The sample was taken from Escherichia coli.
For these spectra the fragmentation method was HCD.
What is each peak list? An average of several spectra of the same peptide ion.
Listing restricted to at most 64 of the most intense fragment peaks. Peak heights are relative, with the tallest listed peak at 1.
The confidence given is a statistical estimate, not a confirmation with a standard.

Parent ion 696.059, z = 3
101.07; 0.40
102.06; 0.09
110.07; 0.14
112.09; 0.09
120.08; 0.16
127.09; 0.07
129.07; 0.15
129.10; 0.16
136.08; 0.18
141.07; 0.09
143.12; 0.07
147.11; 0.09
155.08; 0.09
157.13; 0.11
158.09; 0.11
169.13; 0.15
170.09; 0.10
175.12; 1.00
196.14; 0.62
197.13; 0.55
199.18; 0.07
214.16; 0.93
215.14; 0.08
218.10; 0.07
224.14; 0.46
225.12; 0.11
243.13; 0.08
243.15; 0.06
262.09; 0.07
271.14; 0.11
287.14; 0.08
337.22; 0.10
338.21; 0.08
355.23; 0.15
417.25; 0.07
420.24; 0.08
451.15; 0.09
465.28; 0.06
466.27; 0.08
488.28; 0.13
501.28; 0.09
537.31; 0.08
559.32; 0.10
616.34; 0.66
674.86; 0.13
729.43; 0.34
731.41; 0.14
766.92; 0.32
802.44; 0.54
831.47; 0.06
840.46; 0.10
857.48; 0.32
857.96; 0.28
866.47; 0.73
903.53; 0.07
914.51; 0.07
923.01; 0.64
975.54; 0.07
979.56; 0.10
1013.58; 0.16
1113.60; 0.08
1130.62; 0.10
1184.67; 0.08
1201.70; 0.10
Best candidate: QLIQAALALEGVQLGAALER, carrying a sodium ion in place of a proton (+21.982 Da) at an undetermined site 99%
Fragment matches:
101.07; 0.40 "a1"
102.06; 0.09 "imm(E)"
110.07; 0.14 "n/a"
112.09; 0.09 "imm(R-NH3)"
120.08; 0.16 "n/a"
127.09; 0.07 "n/a"
129.07; 0.15 "int(GA)"
129.10; 0.16 "n/a"
136.08; 0.18 "n/a"
141.07; 0.09 "n/a"
143.12; 0.07 "n/a"
147.11; 0.09 "n/a"
155.08; 0.09 "n/a"
157.13; 0.11 "n/a"
158.09; 0.11 "y1-NH3"
169.13; 0.15 "n/a"
170.09; 0.10 "n/a"
175.12; 1.00 "y1"
196.14; 0.62 "n/a"
197.13; 0.55 "n/a"
199.18; 0.07 "n/a"
214.16; 0.93 "a2"
215.14; 0.08 "int(LE-CO)"
218.10; 0.07 "n/a"
224.14; 0.46 "b2-H2O"
225.12; 0.11 "b2-NH3"
243.13; 0.08 "int(LE)"
243.15; 0.06 "n/a"
262.09; 0.07 "n/a"
271.14; 0.11 "int(QAA)"
287.14; 0.08 "y2-NH3"
337.22; 0.10 "b3-H2O"
338.21; 0.08 "b3-NH3"
355.23; 0.15 "b3"
417.25; 0.07 "y3"
420.24; 0.08 "y8-H2O++"
451.15; 0.09 "n/a"
465.28; 0.06 "b4-H2O"
466.27; 0.08 "b4-NH3"
488.28; 0.13 "y4"
501.28; 0.09 "n/a"
537.31; 0.08 "b5-NH3"
559.32; 0.10 "y5"
616.34; 0.66 "y6"
674.86; 0.13 "y13++"
729.43; 0.34 "y7"
731.41; 0.14 "y14++"
766.92; 0.32 "y15++"
802.44; 0.54 "y16++"
831.47; 0.06 "n/a"
840.46; 0.10 "y8-NH3"
857.48; 0.32 "y8"
857.96; 0.28 "y17-NH3++"
866.47; 0.73 "y17++"
903.53; 0.07 "n/a"
914.51; 0.07 "y18-NH3++"
923.01; 0.64 "y18++"
975.54; 0.07 "n/a"
979.56; 0.10 "y19++"
1013.58; 0.16 "y10"
1113.60; 0.08 "b11-NH3"
1130.62; 0.10 "b11"
1184.67; 0.08 "n/a"
1201.70; 0.10 "n/a"